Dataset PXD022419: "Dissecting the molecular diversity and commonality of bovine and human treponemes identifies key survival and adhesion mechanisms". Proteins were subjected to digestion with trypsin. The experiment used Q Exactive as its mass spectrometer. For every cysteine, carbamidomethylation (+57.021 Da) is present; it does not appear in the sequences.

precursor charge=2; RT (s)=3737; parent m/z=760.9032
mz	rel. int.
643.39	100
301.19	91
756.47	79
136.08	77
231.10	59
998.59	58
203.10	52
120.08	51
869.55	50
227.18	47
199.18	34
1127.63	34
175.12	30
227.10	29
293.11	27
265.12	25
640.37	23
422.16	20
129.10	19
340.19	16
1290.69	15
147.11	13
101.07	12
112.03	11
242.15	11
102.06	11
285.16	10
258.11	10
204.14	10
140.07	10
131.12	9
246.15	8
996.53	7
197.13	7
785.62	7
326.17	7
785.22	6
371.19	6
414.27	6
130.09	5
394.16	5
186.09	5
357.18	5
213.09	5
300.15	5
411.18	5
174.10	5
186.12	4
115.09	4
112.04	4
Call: TEYEELIGQVLAR (0.99)
PTMs: none
Elemental formula: C67H109N17O23
Theoretical neutral mass: 1519.7882 Da
Error: +2.4 ppm
Explained intensity: 66%
Cleavages seen: 8 of 12
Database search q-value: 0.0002
Protein match: DNA-directed RNA polymerase subunit beta (rpoB, S6A7Z5)
Residues: 249-261
Residues the ladder does not order: T1-E2, G8-L11
Explained peaks: Imm-Q (101.07), Imm-E (102.06), Imm-Y (136.08), y1 (175.12), GQ internal (186.09), LI-CO internal (199.18), a2 (203.10), b2-H2O (213.09), LI internal (227.18), b2 (231.10), y2 (246.15), EY-CO internal (265.12), GQV internal (285.16), EY internal (293.11), b3 (394.16), EYE internal (422.16), y6 (643.39), y7 (756.47), y8 (869.55), y9 (998.59), y10 (1127.63), y11 (1290.69)